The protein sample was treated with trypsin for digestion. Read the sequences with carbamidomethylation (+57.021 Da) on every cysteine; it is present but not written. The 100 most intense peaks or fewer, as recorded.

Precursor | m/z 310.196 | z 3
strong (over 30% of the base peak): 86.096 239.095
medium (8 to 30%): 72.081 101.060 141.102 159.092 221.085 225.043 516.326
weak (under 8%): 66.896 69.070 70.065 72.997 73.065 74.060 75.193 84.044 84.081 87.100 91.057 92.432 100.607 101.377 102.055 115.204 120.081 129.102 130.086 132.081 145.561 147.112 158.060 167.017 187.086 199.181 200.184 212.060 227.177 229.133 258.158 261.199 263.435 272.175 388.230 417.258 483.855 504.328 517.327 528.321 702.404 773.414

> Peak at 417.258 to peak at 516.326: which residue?
Between the peaks lies a gap of 99.068, matching valine (V), for which the residue mass is 99.068.

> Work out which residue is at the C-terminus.
K = lysine.

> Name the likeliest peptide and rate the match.
ILWVNRK
P(correct): 90%

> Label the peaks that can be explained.
immonium V = 72.08, y1^2 = 74.06, immonium K-NH3 = 84.08, immonium L/I = 86.10, immonium L/I isotope = 87.10, y1-H2O = 129.10, y1-NH3 = 130.09, y1 = 147.11, immonium W = 159.09, a2 = 199.18, a2 isotope = 200.18, b2 = 227.18, y3 = 417.26, y4 = 516.33, y4 isotope = 517.33, y5 = 702.40

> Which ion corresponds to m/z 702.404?
The signal at m/z 702.404 is annotated y5: the last 5 residues (WVNRK), charge 1+.

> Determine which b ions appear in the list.
b2.

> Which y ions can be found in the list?
y1, y3, y4 and y5.